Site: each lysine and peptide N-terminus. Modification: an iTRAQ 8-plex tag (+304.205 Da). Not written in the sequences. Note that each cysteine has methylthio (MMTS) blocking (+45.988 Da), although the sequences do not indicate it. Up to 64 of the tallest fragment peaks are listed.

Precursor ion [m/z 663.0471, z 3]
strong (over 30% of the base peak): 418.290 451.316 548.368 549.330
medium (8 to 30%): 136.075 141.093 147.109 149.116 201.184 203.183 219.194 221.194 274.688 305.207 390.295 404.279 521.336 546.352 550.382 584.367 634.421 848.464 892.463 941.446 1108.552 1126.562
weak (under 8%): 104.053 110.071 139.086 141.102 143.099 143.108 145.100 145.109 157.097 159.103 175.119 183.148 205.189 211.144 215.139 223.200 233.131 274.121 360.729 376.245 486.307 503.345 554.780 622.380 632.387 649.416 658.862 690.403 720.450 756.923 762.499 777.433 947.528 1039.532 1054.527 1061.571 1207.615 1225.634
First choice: IQGSSDFSVLTPK
Probability correct: 0.99
Competing matches: none in contention
Modified residues: only the fixed ones
Elemental formula: C75[13C]14H147N21[15N]2O27
Calculated mass: 1986.1247 Da
Precursor error: -2.6 ppm
Intensity explained: 38%
Cleavages seen: 11 of 12
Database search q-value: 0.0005
Precursor neutral mass: 1986.119 Da
Stretches of unproven order: G3-S4
What each peak is: b(1) 418.290, y(2) 548.368, y(1) 451.316, b(8)-H2O 1108.552, b(6) 892.463, y(2) 2+ 274.688, b(8) 1126.562, b(2) 546.352, y(3) 649.416, b(9) 1225.634, b(7) 1039.532, y(4) 762.499, b(4) 690.403, b(5) 777.433, y(3)-NH3 632.387, b(9)-H2O 1207.615

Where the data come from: Derived from Triticum aestivum. Experimental condition: strain: near-isogenic line pair qDSI.4B.1-8; material: flag leaf; time: 7 days after anthesis; fraction: 8. The digesting enzyme was trypsin. Measured on Q Exactive HF.